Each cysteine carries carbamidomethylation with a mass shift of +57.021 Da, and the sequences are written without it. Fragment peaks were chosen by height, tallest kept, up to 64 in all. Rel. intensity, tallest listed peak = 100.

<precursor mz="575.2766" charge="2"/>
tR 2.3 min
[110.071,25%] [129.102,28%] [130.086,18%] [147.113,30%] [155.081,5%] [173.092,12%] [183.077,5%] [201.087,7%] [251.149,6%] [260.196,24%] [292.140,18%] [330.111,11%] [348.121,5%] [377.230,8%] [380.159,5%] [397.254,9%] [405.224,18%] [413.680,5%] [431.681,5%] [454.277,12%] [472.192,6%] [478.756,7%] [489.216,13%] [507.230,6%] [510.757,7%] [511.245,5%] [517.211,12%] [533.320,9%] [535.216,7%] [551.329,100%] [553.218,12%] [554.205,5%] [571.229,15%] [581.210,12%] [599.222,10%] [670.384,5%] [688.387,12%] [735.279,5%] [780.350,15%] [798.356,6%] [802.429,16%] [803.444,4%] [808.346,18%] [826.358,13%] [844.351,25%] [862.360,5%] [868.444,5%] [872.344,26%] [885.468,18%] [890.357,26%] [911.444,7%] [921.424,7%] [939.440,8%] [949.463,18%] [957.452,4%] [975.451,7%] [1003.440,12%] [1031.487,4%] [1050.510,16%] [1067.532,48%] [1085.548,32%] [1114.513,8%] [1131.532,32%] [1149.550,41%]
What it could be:
1. EAM[Oxidation]NHPGHLK, probability 99%
Chemical formula: C48H76N16O15S; Monoisotopic mass: 1148.5397 Da; Backbone bonds with an ion: 9 of 9; Residues whose order the peaks leave open: none
Assignments: 110.071 H immonium; 129.102 y1-H2O+; 130.086 y1-NH3+; 147.113 y1+; 155.081 internal PG; 173.092 a2+; 183.077 b2-H2O+; 201.087 b2+; 251.149 internal HL; 260.196 y2+; 292.140 internal HPG; 330.111 b3-H2O+; 348.121 b3+; 397.254 y3+; 405.224 internal PGHL; 454.277 y4+; 478.756 y9-CH4SO++; 510.757 y9++; 551.329 y5+; 571.229 a5+; 581.210 b5-H2O+; 599.222 b5+; 688.387 y6+; 735.279 b7-H2O+; 802.429 y7+; 826.358 b8-CH4SO+; 862.360 a8+; 872.344 b8-H2O+; 885.468 y8-CH4SO+; 890.357 b8+; 939.440 b9-CH4SO+; 949.463 y8+; 975.451 a9+; 1003.440 b9+; 1149.550 precursor+

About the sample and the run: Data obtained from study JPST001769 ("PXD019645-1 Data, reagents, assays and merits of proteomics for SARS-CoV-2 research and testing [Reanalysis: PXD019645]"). Digestion enzyme: trypsin. The instrument in this experiment was Orbitrap Fusion Lumos.